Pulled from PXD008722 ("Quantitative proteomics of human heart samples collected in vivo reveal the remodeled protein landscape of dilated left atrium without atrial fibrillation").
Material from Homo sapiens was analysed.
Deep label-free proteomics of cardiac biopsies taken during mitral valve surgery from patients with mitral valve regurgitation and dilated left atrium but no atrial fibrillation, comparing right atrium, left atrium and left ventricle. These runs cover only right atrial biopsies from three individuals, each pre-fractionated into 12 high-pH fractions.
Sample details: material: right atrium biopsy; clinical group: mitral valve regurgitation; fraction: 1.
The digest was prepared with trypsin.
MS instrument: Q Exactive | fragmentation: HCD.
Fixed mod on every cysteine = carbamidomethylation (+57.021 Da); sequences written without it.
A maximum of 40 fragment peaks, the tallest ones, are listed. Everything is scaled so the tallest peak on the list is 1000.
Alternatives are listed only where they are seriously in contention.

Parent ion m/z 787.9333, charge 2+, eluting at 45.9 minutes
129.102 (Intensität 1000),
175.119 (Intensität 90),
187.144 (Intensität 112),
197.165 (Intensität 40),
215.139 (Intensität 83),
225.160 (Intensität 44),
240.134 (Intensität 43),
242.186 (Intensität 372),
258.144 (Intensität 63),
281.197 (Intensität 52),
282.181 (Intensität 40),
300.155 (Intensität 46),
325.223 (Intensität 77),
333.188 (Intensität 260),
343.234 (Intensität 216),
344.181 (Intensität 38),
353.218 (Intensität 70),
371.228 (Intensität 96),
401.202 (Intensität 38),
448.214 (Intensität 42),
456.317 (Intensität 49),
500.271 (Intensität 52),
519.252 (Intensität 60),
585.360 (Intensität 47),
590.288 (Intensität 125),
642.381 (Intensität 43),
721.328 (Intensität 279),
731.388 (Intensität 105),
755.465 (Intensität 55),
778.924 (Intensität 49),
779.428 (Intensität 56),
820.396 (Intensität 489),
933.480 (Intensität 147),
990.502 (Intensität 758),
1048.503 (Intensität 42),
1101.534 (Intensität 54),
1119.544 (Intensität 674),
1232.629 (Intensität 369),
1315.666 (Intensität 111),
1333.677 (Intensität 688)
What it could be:
1) LKTIEGIVMAADSAR | 0.99
Chemical formula: C67H119N19O22S; Share of listed intensity explained: 79%; Bonds covered: 13 of 14; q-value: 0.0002; Protein: Sarcalumenin (SRL, Q86TD4); Protein's organism: Homo sapiens; Order not fixed by the main ion series: S13-A14
Ions assigned:
mz,ion
175.119,y1
187.144,int(TI-CO)
215.139,int(TI)
225.160,b2-NH3
242.186,b2
300.155,int(IEG)
325.223,b3-H2O
333.188,y3
343.234,b3
344.181,int(TIE)
401.202,int(TIEG)
448.214,y4
456.317,b4
519.252,y5
585.360,b5
590.288,y6
642.381,b6
721.328,y7
731.388,y14^2+
755.465,b7
778.924,precursor-H2O^2+
779.428,precursor-H2O^2+ 13C
820.396,y8
933.480,y9
990.502,y10
1101.534,y11-H2O
1119.544,y11
1232.629,y12
1315.666,y13-H2O
1333.677,y13